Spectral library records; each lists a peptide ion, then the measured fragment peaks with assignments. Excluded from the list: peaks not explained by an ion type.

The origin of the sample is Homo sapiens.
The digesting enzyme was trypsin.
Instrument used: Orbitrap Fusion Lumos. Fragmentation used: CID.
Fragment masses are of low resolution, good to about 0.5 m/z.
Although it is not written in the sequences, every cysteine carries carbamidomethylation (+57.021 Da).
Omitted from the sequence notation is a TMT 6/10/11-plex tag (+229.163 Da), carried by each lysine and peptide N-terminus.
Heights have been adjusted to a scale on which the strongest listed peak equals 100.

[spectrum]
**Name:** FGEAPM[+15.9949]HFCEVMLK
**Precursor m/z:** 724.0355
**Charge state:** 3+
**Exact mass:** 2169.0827
#peak_mz	Abund	ion
376.27	60	y(1)
489.36	59	y(2)
490.34	22	y(2) iso1
508.45	57	b(7)++
563.31	22	b(3)
581.72	36	b(8)++
620.35	87	y(3)
621.37	35	y(3) iso1
634.34	26	b(4)
635.42	13	b(4) iso1
719.40	16	y(4)
776.14	100	b(11)++
841.81	65	b(12)++
848.44	31	y(5)
849.46	19	y(5) iso1
878.40	27	b(6)
1008.51	74	y(6)
1009.48	51	y(6) iso1
1015.50	13	b(7)
1155.61	18	y(7)
Chance of being right: 0.99

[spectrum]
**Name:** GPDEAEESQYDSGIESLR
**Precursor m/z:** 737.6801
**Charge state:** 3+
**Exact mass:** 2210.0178
#peak_mz	Abund	ion
288.26	7	y(2)
375.24	37	y(3)
414.70	11	b(6)++
486.29	5	y(4)-H2O
504.29	80	y(4)
505.32	6	y(4) iso1
511.26	6	y(9)-H2O++
520.31	8	y(9)++
575.38	5	y(10)-H2O++
577.83	19	b(9)-H2O++
584.42	8	y(10)++
586.87	28	b(9)++
617.36	16	y(5)
628.13	32	y(11)++
668.39	100	b(10)++
674.42	43	y(6)
675.38	5	y(6) iso1
692.34	7	y(12)++
699.33	38	b(5)
725.91	37	b(11)++
760.38	9	b(12)-H2O++
761.44	40	y(7)
769.41	47	b(12)++
788.91	51	b(13)-H2O++
797.90	23	b(13)++
828.41	46	b(6)
829.33	5	b(6) iso1
845.51	8	b(14)-H2O++
854.47	89	b(14)++
858.45	10	y(8)-H2O
876.47	83	y(8)
877.50	10	y(8) iso1
910.01	12	b(15)-H2O++
919.00	39	b(15)++
953.50	10	b(16)-H2O++
957.46	56	b(7)
958.43	9	b(7) iso1
962.47	17	b(16)++
1010.01	48	b(17)-H2O++
1018.98	11	b(17)++
1021.46	11	y(9)-H2O
1039.50	75	y(9)
1040.47	12	y(9) iso1
1044.44	15	b(8)
1167.51	9	y(10)
1172.44	30	b(9)
1173.40	6	b(9) iso1
1254.56	5	y(11)
1335.58	8	b(10)
Chance of being right: 0.99

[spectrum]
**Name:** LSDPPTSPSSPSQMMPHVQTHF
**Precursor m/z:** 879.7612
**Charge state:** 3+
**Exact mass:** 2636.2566
#peak_mz	Abund	ion
433.27	4	y(7)++
532.33	3	y(4)
545.34	58	b(3)
546.31	16	b(3) iso1
631.37	4	y(5)
642.24	3	b(4)
682.95	3	b(12)-H2O++
720.60	18	y(12)++
821.66	14	b(14)++
840.49	7	b(6)
841.45	4	b(6) iso1
856.17	26	y(15)++
865.39	29	y(7)
866.37	15	y(7) iso1
909.44	5	b(7)-H2O
927.54	24	b(7)
928.54	11	b(7) iso1
996.42	7	y(8)
1047.42	100	y(19)++
1053.96	8	b(18)++
1111.56	4	b(9)
1127.48	5	y(9)
1128.49	4	y(9) iso1
1180.58	4	b(10)-H2O
1198.59	15	b(10)
1199.64	12	b(10) iso1
1439.58	7	y(12)
Chance of being right: 0.99

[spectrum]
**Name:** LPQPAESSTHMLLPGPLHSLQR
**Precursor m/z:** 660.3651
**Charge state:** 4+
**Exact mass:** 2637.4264
#peak_mz	Abund	ion
320.90	22	y(5)++
343.33	17	b(1)
416.43	11	y(3)
426.03	19	y(7)++
503.34	100	y(4)
504.35	12	y(4) iso1
568.43	67	b(3)
569.42	19	b(3) iso1
592.35	33	y(16)+++
640.27	77	y(5)
641.42	18	y(5) iso1
691.46	32	y(19)+++
704.82	17	b(11)++
736.43	13	b(5) or y(6)-NH3
753.48	12	y(6)
761.40	31	b(12)++
817.85	41	b(13)++
844.38	9	y(15)++
865.50	14	b(6)
907.54	11	y(8)
1000.36	25	b(17)++
1004.53	34	y(9)
1005.54	23	y(9) iso1
1036.35	24	y(19)++
Chance of being right: 0.99